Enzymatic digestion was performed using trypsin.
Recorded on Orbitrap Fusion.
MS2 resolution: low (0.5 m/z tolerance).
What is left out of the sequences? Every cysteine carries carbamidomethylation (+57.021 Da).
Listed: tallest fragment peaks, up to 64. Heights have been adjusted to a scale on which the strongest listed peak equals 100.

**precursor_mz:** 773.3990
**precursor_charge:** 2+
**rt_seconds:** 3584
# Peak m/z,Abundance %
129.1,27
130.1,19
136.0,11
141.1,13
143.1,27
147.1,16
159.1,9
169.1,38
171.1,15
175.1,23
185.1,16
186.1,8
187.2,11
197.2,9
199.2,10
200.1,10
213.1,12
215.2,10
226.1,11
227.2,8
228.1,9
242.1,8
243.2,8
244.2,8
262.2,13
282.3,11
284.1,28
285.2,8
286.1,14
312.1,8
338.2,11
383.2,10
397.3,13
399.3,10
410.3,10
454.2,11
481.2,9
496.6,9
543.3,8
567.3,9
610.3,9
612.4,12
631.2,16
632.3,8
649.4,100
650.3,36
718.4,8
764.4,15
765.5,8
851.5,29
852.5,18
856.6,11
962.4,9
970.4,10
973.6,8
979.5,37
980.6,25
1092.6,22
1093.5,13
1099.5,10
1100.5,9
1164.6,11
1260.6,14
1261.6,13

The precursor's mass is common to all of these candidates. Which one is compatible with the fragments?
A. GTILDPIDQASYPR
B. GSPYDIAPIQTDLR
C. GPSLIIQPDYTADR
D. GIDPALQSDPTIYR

D

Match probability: 0.99
Peak identities: 649.4 y5; 979.5 y8; 650.3 y5 M+1; 851.5 y7; 143.1 a2; 980.6 y8 M+1; 175.1 y1; 1092.6 y9; 852.5 y7 M+1; 171.1 b2; 1260.6 y11; 286.1 b3; 1093.5 y9 M+1; 1261.6 y11 M+1; 338.2 y2; 136.0 imm. Y; 454.2 b5; 383.2 b4; 962.4 y8-NH3; 567.3 b6